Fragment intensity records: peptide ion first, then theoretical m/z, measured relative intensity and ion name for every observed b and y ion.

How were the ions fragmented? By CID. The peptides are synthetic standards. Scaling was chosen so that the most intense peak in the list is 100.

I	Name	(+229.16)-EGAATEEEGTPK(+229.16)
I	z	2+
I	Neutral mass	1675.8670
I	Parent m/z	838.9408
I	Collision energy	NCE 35
MZ & Intensity & Ion \\
359.213 & 7 & b1 \\
376.276 & 17 & y1 \\
416.234 & 9 & b2 \\
445.245 & 3 & y6++ \\
473.328 & 59 & y2 \\
487.271 & 14 & b3 \\
509.766 & 6 & y7++ \\
558.308 & 10 & b4 \\
560.290 & 6 & y8++ \\
574.376 & 11 & y3 \\
631.398 & 30 & y4 \\
659.356 & 100 & b5 \\
760.440 & 100 & y5 \\
788.399 & 61 & b6 \\
889.483 & 32 & y6 \\
917.441 & 47 & b7 \\
1018.525 & 22 & y7 \\
1046.484 & 44 & b8 \\
1103.505 & 11 & b9 \\
1119.573 & 9 & y8 \\
1190.610 & 7 & y9 \\
1204.553 & 37 & b10 \\
1261.647 & 3 & y10 \\
1301.606 & 7 & b11 \\
1318.669 & 10 & y11 \\

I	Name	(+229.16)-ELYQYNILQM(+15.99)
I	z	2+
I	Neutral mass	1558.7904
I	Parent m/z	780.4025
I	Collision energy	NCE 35
MZ & Intensity & Ion \\
294.112 & 22 & y2 \\
359.213 & 2 & b1 \\
407.196 & 36 & y3 \\
472.297 & 5 & b2 \\
520.280 & 18 & y4 \\
634.323 & 66 & y5 \\
635.360 & 15 & b3 \\
763.419 & 27 & b4 \\
797.386 & 10 & y6 \\
925.445 & 12 & y7 \\
926.482 & 25 & b5 \\
1040.525 & 26 & b6 \\
1088.508 & 5 & y8 \\
1153.609 & 100 & b7 \\
1201.592 & 2 & y9 \\
1266.693 & 81 & b8 \\
1394.752 & 27 & b9 \\

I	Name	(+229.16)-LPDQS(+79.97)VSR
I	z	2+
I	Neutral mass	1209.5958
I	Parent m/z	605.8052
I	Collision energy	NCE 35
MZ & Intensity & Ion \\
175.119 & 8 & y1 \\
262.151 & 10 & y2 \\
328.642 & 1 & y5++ \\
343.254 & 29 & b1 \\
361.219 & 20 & y3 \\
386.155 & 3 & y6++ \\
434.682 & 8 & y7++ \\
440.307 & 6 & b2 \\
528.218 & 7 & y4 \\
555.334 & 100 & b3 \\
656.276 & 9 & y5 \\
683.393 & 14 & b4 \\
771.303 & 12 & y6 \\
850.391 & 6 & b5 \\
868.356 & 16 & y7 \\
949.459 & 3 & b6 \\
1036.491 & 9 & b7 \\

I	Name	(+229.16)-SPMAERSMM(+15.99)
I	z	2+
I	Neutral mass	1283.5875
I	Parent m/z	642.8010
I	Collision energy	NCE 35
MZ & Intensity & Ion \\
317.202 & 60 & b1 \\
451.242 & 20 & b6++ \\
494.758 & 20 & b7++ \\
540.227 & 40 & y4 \\
560.278 & 100 & b8++ \\
745.375 & 40 & b5 \\
968.400 & 80 & y8 \\

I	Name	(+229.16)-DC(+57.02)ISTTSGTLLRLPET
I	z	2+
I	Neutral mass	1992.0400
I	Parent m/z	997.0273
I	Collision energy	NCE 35
MZ & Intensity & Ion \\
345.197 & 10 & b1 \\
346.161 & 2 & y3 \\
505.228 & 6 & b2 \\
615.346 & 2 & y5 \\
618.312 & 4 & b3 \\
705.344 & 20 & b4 \\
728.430 & 2 & y6 \\
767.908 & 24 & b12++ \\
806.392 & 18 & b5 \\
824.932 & 14 & y15++ \\
841.514 & 2 & y7 \\
907.439 & 4 & b6 \\
937.498 & 100 & b15++ \\
942.562 & 2 & y8 \\
1086.615 & 6 & y10 \\
1152.540 & 4 & b9 \\
1187.663 & 4 & y11 \\
1265.625 & 4 & b10 \\
1288.711 & 4 & y12 \\
1375.743 & 10 & y13 \\
1378.708 & 4 & b11 \\
1488.827 & 2 & y14 \\
1647.894 & 6 & b13 \\
1648.857 & 8 & y15 \\

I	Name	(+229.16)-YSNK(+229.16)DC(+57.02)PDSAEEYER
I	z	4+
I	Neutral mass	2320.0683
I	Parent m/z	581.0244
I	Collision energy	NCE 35
MZ & Intensity & Ion \\
175.119 & 2 & y1 \\
298.637 & 1 & y4++ \\
304.162 & 5 & y2 \\
363.159 & 5 & y5++ \\
393.234 & 1 & b1 \\
398.677 & 7 & y6++ \\
442.193 & 13 & y7++ \\
467.225 & 20 & y3 \\
476.287 & 10 & b4++ \\
480.266 & 39 & b2 \\
499.707 & 2 & y8++ \\
533.800 & 38 & b5++ \\
548.233 & 62 & y9++ \\
594.308 & 2 & b3 \\
596.267 & 25 & y4 \\
613.816 & 100 & b6++ \\
614.611 & 19 & y13+++ \\
628.248 & 8 & y10++ \\
643.621 & 1 & y14+++ \\
662.342 & 3 & b7++ \\
685.762 & 3 & y11++ \\
719.855 & 11 & b8++ \\
725.310 & 40 & y5 \\
763.372 & 9 & b9++ \\
796.347 & 13 & y6 \\
798.890 & 13 & b10++ \\
863.411 & 3 & b11++ \\
864.391 & 2 & y12++ \\
883.379 & 12 & y7 \\
998.406 & 3 & y8 \\
1095.459 & 15 & y9 \\

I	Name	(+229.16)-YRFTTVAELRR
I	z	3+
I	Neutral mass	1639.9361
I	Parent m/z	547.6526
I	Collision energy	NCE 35
MZ & Intensity & Ion \\
175.119 & 10 & y1 \\
222.656 & 3 & y3++ \\
444.304 & 3 & y3 \\
449.753 & 3 & b5++ \\
473.277 & 4 & y8++ \\
499.287 & 3 & b6++ \\
534.806 & 7 & b7++ \\
599.327 & 25 & b8++ \\
644.384 & 3 & y5 \\
655.869 & 6 & b9++ \\
696.403 & 3 & b3 \\
733.919 & 100 & b10++ \\
743.452 & 17 & y6 \\
1197.646 & 3 & b8 \\

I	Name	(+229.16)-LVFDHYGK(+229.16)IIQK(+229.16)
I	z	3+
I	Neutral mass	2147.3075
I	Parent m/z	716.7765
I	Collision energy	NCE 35
MZ & Intensity & Ion \\
343.254 & 16 & b1 \\
376.276 & 19 & y1 \\
421.242 & 4 & b5++ \\
442.323 & 16 & b2 \\
504.334 & 21 & y2 \\
544.384 & 5 & y5++ \\
572.895 & 29 & y6++ \\
589.391 & 7 & b3 \\
617.418 & 26 & y3 \\
654.426 & 39 & y7++ \\
704.418 & 100 & b4 \\
709.913 & 21 & b8++ \\
722.956 & 47 & y8++ \\
730.502 & 15 & y4 \\
766.456 & 18 & b9++ \\
780.469 & 11 & y9++ \\
822.997 & 27 & b10++ \\
841.477 & 12 & b5 \\
854.003 & 34 & y10++ \\
887.027 & 18 & b11++ \\
903.538 & 21 & y11++ \\
1004.540 & 6 & b6 \\
1061.562 & 1 & b7 \\
1087.760 & 4 & y5 \\
1144.782 & 7 & y6 \\
1307.845 & 2 & y7 \\

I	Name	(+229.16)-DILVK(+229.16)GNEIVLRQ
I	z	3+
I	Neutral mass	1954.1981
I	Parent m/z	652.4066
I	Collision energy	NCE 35
MZ & Intensity & Ion \\
303.178 & 4 & y2 \\
345.197 & 41 & b1 \\
416.262 & 7 & y3 \\
458.281 & 22 & b2 \\
514.349 & 41 & b5++ \\
515.330 & 15 & y4 \\
542.860 & 7 & b6++ \\
571.365 & 31 & b3 \\
599.882 & 24 & b7++ \\
628.414 & 35 & y5 \\
643.393 & 15 & y9++ \\
664.403 & 72 & b8++ \\
670.434 & 17 & b4 \\
692.927 & 28 & y10++ \\
720.945 & 57 & b9++ \\
749.469 & 46 & y11++ \\
757.457 & 11 & y6 \\
770.479 & 100 & b10++ \\
806.011 & 98 & y12++ \\
827.021 & 33 & b11++ \\
871.500 & 11 & y7 \\
905.072 & 4 & b12++ \\
928.521 & 28 & y8 \\
1285.779 & 4 & y9 \\

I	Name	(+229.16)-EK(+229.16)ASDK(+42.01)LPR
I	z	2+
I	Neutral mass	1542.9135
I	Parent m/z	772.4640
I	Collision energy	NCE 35
MZ & Intensity & Ion \\
272.172 & 4 & y2 \\
359.213 & 3 & b1 \\
385.256 & 2 & y3 \\
495.287 & 17 & b5++ \\
555.361 & 100 & y4 \\
580.340 & 17 & b6++ \\
593.361 & 22 & y8++ \\
636.882 & 19 & b7++ \\
670.388 & 3 & y5 \\
685.408 & 6 & b8++ \\
716.471 & 8 & b2 \\
757.420 & 6 & y6 \\
787.508 & 4 & b3 \\
828.457 & 7 & y7 \\
874.540 & 3 & b4 \\
989.567 & 98 & b5 \\
1159.672 & 9 & b6 \\
1185.715 & 5 & y8 \\
1272.756 & 13 & b7 \\
1369.809 & 4 & b8 \\

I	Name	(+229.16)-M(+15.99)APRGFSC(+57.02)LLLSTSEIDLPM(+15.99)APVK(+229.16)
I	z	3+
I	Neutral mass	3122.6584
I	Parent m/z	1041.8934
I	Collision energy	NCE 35
MZ & Intensity & Ion \\
376.276 & 22 & y1 \\
377.206 & 8 & b1 \\
444.265 & 11 & y6++ \\
475.344 & 3 & y2 \\
572.397 & 44 & y3 \\
614.862 & 2 & y9++ \\
633.320 & 2 & b9++ \\
643.434 & 12 & y4 \\
679.384 & 2 & y10++ \\
689.862 & 5 & b10++ \\
701.397 & 2 & b4 \\
746.404 & 8 & b11++ \\
758.418 & 2 & b5 \\
773.423 & 2 & y12++ \\
790.469 & 8 & y5 \\
816.939 & 3 & y13++ \\
840.444 & 5 & b13++ \\
873.481 & 5 & y14++ \\
883.960 & 6 & b14++ \\
887.522 & 86 & y6 \\
905.486 & 3 & b6 \\
930.023 & 3 & y15++ \\
948.481 & 34 & b15++ \\
986.566 & 6 & y16++ \\
992.518 & 8 & b7 \\
1000.606 & 36 & y7 \\
1005.023 & 45 & b16++ \\
1062.537 & 100 & b17++ \\
1066.581 & 2 & y17++ \\
1110.097 & 8 & y18++ \\
1115.633 & 17 & y8 \\
1119.079 & 97 & b18++ \\
1152.549 & 3 & b8 \\
1167.605 & 3 & b19++ \\
1183.631 & 3 & y19++ \\
1228.717 & 6 & y9 \\
1241.123 & 6 & b20++ \\
1276.642 & 30 & b21++ \\
1290.192 & 2 & y21++ \\
1325.168 & 2 & b22++ \\
1338.719 & 3 & y22++ \\
1357.760 & 5 & y10 \\
1374.237 & 6 & y23++ \\
1374.702 & 14 & b23++ \\
1378.717 & 5 & b10 \\
1444.792 & 3 & y11 \\
1491.801 & 5 & b11 \\
1578.833 & 3 & b12 \\
1632.872 & 3 & y13 \\

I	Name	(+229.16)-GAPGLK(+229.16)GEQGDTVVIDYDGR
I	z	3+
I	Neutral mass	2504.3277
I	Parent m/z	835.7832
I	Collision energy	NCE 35
MZ & Intensity & Ion \\
287.192 & 4 & b1 \\
358.229 & 8 & b2 \\
491.826 & 9 & b6++ \\
510.231 & 32 & y4 \\
512.303 & 2 & b4 \\
520.337 & 1 & b7++ \\
584.858 & 17 & b8++ \\
625.258 & 8 & y5 \\
648.887 & 7 & b9++ \\
677.398 & 5 & b10++ \\
734.912 & 47 & b11++ \\
738.342 & 5 & y6 \\
762.352 & 2 & y14++ \\
785.435 & 11 & b12++ \\
884.504 & 29 & b14++ \\
936.479 & 3 & y8 \\
940.981 & 8 & y15++ \\
941.046 & 11 & b15++ \\
982.645 & 2 & b6 \\
998.559 & 94 & b16++ \\
1037.526 & 24 & y9 \\
1039.666 & 3 & b7 \\
1074.560 & 26 & y18++ \\
1080.091 & 2 & b17++ \\
1110.079 & 4 & y19++ \\
1137.604 & 100 & b18++ \\
1152.553 & 2 & y10 \\
1166.115 & 7 & b19++ \\
1168.709 & 2 & b8 \\
1209.575 & 3 & y11 \\
1337.633 & 4 & y12 \\
1523.697 & 3 & y14 \\

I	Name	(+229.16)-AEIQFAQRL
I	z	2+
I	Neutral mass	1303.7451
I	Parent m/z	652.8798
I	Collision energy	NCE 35
MZ & Intensity & Ion \\
288.203 & 4 & y2 \\
301.207 & 16 & b1 \\
381.716 & 5 & y6++ \\
416.262 & 5 & y3 \\
430.250 & 54 & b2 \\
487.299 & 13 & y4 \\
502.780 & 2 & y8++ \\
543.334 & 32 & b3 \\
587.333 & 100 & b8++ \\
634.367 & 21 & y5 \\
671.393 & 75 & b4 \\
762.426 & 32 & y6 \\
818.461 & 53 & b5 \\
875.510 & 65 & y7 \\
889.498 & 51 & b6 \\
1004.552 & 37 & y8 \\
1017.557 & 27 & b7 \\